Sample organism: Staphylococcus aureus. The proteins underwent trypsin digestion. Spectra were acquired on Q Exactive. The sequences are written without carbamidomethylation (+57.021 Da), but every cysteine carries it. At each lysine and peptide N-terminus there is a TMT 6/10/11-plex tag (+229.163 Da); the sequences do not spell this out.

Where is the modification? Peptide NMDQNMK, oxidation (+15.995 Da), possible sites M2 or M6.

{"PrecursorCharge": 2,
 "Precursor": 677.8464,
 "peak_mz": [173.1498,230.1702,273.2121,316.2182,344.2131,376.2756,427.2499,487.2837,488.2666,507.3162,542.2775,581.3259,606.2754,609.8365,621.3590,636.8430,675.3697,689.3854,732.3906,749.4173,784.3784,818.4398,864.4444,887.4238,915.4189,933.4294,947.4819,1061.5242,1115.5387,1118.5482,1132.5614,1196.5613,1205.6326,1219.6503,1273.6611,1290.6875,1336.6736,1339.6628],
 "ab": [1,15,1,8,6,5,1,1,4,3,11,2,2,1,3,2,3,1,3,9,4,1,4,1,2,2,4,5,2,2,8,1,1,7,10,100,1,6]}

With the modification at M2, the peptide reads NM(+15.99)DQNMK. The fragment evidence, y2 at 507.3162, y4 at 749.4173 and y5 at 864.4444, agrees with M2 but not with M6.

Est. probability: 99%
Peak assignments: 230.1702 = tag ion | 316.2182 = a1 | 344.2131 = b1 | 376.2756 = y1 | 427.2499 = b2-CH4SO | 507.3162 = y2 | 542.2775 = b3-CH4SO | 606.2754 = b3 | 621.3590 = y3 | 732.3906 = y4-NH3 | 749.4173 = y4 | 784.3784 = b5-CH4SO | 864.4444 = y5 | 915.4189 = b6-CH4SO | 947.4819 = y6-CH4SO